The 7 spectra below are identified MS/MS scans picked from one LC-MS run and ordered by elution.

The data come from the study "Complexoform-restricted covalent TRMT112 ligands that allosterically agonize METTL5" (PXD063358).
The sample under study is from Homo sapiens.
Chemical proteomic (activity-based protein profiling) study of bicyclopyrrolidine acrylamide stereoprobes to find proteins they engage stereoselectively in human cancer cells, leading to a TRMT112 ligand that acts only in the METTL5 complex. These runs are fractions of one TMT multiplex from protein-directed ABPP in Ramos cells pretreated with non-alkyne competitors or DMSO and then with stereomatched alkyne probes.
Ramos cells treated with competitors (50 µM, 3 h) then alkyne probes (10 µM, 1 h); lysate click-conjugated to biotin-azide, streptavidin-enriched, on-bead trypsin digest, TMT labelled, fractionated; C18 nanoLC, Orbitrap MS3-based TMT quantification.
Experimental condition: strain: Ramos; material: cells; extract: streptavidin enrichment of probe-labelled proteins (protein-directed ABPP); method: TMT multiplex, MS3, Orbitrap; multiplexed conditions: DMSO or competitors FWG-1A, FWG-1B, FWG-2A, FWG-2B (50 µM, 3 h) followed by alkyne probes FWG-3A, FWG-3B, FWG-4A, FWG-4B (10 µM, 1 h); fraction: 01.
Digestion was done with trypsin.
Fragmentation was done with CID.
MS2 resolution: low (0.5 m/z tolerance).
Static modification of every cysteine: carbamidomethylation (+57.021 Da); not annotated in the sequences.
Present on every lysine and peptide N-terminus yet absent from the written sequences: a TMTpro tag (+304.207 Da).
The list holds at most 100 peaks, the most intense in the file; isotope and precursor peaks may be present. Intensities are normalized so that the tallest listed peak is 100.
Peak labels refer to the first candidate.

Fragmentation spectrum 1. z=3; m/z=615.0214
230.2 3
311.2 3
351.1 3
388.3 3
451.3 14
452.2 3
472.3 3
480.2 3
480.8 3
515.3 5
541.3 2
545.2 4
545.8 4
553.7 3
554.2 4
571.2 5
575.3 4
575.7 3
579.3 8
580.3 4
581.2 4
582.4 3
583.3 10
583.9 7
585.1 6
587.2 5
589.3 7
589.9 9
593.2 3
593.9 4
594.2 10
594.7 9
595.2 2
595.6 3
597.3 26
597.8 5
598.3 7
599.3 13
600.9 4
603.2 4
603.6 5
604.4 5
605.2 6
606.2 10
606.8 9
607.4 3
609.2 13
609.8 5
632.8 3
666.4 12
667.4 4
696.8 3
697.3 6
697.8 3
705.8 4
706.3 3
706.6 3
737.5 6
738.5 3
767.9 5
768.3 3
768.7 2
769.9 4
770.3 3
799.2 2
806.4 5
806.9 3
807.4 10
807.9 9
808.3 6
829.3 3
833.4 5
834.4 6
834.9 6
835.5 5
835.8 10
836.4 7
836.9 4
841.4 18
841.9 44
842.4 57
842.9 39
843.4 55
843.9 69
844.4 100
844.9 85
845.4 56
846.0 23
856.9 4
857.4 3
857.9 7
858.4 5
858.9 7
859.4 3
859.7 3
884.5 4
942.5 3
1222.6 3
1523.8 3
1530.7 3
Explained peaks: y1 +K = 451.3 | y2 +Q = 579.3 | y3 +S = 666.4 | y4 +A = 737.5 | y5 +F = 884.5 | y8 +PLQ = 1222.6 | b5^2 = 480.2 | b7^2 +FA = 589.3 | p-H2O^3 = 609.2 | y1 M+1 = 452.2 | y3 M+1 = 667.4 | y4 M+1 = 738.5
Match: CRPLQFASQK
Chance of being right: 90%
Taxon: Homo sapiens

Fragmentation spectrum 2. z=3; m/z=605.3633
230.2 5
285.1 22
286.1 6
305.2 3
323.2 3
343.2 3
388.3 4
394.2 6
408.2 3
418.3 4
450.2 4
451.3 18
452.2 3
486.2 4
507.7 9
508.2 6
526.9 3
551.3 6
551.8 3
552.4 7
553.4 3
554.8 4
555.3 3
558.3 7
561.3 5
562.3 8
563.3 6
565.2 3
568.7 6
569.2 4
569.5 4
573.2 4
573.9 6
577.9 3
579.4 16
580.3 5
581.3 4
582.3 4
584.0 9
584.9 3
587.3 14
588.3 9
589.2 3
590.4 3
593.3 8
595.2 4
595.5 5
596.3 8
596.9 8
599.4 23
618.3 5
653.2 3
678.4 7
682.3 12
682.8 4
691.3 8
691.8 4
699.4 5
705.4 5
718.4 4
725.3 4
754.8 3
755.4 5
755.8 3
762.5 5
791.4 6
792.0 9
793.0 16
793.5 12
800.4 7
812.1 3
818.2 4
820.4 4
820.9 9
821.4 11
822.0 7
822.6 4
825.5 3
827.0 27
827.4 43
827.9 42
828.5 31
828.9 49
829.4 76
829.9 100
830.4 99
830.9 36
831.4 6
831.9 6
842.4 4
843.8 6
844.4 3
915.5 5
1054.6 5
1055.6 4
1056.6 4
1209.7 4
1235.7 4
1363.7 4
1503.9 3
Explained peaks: y1 +K = 451.3 | y2 +Q = 579.4 | y3 +V = 678.4 | y4 +F = 825.5 | y8 = 1209.7 | b5^2 = 408.2 | b9 = 1235.7 | b10 +Q = 1363.7 | b10^2 = 682.3 | y2-NH3 = 562.3 | y8-H2O^2 = 596.3 | b3-H2O = 587.3 | p-H2O^3 = 599.4 | y1 M+1 = 452.2 | y2 M+1 = 580.3
Match: GSRPLSSFVQK
Chance of being right: 90%
Taxon: Homo sapiens

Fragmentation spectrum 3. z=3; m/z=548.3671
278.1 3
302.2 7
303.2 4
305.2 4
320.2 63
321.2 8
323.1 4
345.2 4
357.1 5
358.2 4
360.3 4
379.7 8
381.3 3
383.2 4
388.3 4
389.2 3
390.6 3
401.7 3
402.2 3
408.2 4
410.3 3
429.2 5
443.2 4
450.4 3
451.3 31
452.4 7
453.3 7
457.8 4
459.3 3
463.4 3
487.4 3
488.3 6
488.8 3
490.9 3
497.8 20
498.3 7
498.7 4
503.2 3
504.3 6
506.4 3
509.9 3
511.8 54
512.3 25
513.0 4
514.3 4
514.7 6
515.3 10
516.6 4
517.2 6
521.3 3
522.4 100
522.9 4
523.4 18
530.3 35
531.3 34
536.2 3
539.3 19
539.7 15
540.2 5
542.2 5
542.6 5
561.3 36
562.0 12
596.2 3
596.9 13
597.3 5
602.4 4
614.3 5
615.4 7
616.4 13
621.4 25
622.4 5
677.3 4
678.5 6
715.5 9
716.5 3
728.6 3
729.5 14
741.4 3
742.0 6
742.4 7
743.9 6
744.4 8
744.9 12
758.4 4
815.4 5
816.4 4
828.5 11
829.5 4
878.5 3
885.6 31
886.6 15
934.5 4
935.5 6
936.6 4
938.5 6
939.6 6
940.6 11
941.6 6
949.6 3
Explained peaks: y1 +K = 451.3 | y2 +A = 522.4 | y3 +V = 621.4 | y4 +H = 758.4 | b3 +VIV = 616.4 | b4 +I = 729.5 | b5 +V = 828.5 | b6 +G = 885.6 | b7^2 +H = 511.8 | b8^2 +V = 561.3 | b9^2 +A = 596.9 | y1 M+1 = 452.4 | y3 M+1 = 622.4 | b5 M+1 = 829.5 | b6 M+1 = 886.6
Match: VIVIVGHVAK
Chance of being right: 99%
Taxon: Homo sapiens

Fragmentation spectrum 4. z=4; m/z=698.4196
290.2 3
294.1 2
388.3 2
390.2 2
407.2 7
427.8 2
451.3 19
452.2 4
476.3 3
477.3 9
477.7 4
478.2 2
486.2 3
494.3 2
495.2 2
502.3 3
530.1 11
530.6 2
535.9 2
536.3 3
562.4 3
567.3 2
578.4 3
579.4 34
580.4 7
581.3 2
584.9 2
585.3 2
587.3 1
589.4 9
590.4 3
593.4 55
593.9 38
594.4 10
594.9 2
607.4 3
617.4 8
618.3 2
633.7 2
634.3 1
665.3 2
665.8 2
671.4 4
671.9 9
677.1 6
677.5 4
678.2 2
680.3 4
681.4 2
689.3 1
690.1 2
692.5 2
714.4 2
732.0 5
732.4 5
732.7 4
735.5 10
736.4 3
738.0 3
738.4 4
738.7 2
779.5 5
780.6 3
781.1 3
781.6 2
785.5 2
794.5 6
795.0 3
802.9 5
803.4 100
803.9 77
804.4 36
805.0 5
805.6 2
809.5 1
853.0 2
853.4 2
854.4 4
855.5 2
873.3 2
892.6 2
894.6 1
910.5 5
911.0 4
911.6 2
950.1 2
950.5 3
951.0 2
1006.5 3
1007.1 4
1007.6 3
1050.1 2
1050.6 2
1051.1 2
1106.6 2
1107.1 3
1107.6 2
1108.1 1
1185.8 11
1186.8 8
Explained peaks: y1 +K = 451.3 | y2 +Q = 579.4 | y4 +SL = 779.5 | y5 +I = 892.6 | y8 +PPV = 1185.8 | y8^2 = 593.4 | b3 +YVF = 714.4 | b4 +A = 785.5 | b9^2 = 803.4 | b12^2 +PPV = 950.1 | b5-H2O = 854.4 | y1 M+1 = 452.2 | y2 M+1 = 580.4 | y4 M+1 = 780.6 | b5-H2O M+1 = 855.5 | y8 M+1 = 1186.8
Match: YVFASVDSKPPVISLQK
Chance of being right: 99%
Taxon: Homo sapiens

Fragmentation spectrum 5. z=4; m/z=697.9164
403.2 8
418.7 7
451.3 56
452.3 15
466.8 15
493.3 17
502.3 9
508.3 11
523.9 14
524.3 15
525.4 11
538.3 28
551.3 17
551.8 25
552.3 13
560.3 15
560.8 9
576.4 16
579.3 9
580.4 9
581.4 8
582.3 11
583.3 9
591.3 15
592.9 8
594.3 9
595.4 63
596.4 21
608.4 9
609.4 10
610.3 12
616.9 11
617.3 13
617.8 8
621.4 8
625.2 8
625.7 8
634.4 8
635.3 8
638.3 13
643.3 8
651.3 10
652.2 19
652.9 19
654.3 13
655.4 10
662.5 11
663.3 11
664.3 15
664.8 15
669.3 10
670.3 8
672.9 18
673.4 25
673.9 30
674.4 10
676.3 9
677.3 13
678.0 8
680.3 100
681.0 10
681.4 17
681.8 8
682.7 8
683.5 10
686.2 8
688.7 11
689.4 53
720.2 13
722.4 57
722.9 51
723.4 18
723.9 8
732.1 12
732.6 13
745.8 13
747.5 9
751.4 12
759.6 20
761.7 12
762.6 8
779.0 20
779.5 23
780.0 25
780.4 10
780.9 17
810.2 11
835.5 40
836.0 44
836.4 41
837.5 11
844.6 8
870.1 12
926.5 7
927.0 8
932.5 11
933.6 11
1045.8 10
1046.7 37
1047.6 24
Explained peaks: y1 +K = 451.3 | y2 +S = 538.3 | y3 +G = 595.4 | y12^2 = 780.0 | b3 +ASI = 576.4 | b4 +P = 673.4 | b7 +ATS = 932.5 | b11^2 = 672.9 | b12^2 +V = 722.4 | b13^2 +L = 779.0 | b14^2 +I = 836.0 | y1 M+1 = 452.3 | y3 M+1 = 596.4
Match: ASIPATSAVQNVLINPSLIGSK
Chance of being right: 90%
Taxon: Homo sapiens

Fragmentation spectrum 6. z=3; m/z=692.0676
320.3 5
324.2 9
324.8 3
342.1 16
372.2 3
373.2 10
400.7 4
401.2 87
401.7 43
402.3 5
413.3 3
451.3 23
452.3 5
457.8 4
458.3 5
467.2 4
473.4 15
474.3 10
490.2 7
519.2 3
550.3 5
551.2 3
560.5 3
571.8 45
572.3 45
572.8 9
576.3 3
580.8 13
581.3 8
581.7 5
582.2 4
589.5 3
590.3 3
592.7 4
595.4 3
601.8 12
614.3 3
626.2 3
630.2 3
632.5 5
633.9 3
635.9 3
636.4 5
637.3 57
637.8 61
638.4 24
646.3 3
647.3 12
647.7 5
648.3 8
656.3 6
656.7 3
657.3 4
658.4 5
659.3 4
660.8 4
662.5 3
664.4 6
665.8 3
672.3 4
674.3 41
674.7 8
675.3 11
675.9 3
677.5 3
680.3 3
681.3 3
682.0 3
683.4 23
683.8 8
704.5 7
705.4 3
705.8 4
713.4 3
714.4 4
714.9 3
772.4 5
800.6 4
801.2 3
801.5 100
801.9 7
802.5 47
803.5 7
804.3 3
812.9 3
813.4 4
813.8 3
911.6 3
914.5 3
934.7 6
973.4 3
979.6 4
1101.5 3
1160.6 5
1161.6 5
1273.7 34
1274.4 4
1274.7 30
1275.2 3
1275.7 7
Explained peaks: y1 +K = 451.3 | y3 +PV = 647.3 | y3^2 = 324.2 | y4 +G = 704.5 | y5 +P = 801.5 | y5^2 = 401.2 | y6 +L = 914.5 | b7 = 1160.6 | b7^2 = 580.8 | b8 +L = 1273.7 | b8^2 = 637.8 | b7-H2O^2 = 571.8 | y4 M+1 = 705.4
Match: FDFPVSYLPGPVK
Chance of being right: 99%
Taxon: Homo sapiens

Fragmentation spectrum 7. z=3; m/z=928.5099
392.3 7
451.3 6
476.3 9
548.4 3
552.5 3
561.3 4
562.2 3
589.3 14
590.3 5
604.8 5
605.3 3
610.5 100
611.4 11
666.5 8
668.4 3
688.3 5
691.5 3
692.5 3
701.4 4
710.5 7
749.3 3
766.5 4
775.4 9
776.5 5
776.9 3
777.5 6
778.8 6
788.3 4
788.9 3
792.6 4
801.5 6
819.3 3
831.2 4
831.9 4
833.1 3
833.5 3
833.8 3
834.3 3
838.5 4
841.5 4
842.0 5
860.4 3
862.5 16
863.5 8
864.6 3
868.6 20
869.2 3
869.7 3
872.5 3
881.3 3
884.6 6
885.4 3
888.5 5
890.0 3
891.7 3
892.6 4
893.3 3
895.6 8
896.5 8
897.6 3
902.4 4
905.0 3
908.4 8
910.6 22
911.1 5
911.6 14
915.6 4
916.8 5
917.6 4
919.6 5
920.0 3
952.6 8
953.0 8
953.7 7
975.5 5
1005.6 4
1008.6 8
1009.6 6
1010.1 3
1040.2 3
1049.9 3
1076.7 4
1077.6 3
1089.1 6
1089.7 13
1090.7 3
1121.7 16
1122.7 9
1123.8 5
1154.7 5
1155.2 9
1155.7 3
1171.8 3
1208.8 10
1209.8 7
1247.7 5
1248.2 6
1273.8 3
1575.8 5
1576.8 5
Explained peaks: y3 +WDR = 476.3 | y4 +L = 589.3 | y6 +SV = 775.4 | y7 +S = 862.5 | y8 +L = 975.5 | y9 +T = 1076.7 | y14 = 1575.8 | y15^2 +S = 831.9 | y16^2 +L = 888.5 | b4 = 691.5 | b5 +F = 838.5 | b6 +G = 895.6 | b7 +I = 1008.6 | b8 +L = 1121.7 | b9 +S = 1208.8 | b15^2 = 905.0 | b20^2 = 1154.7 | b21^2 +W = 1247.7 | b16-H2O^2 = 952.6 | y4 M+1 = 590.3 | y6 M+1 = 776.5 | y7 M+1 = 863.5 | b7 M+1 = 1009.6 | y9 M+1 = 1077.6 | b8 M+1 = 1122.7 | b9 M+1 = 1209.8
Match: VSSLFGILSPSSDLTLSSVLWDR
Chance of being right: 99%
Taxon: Homo sapiens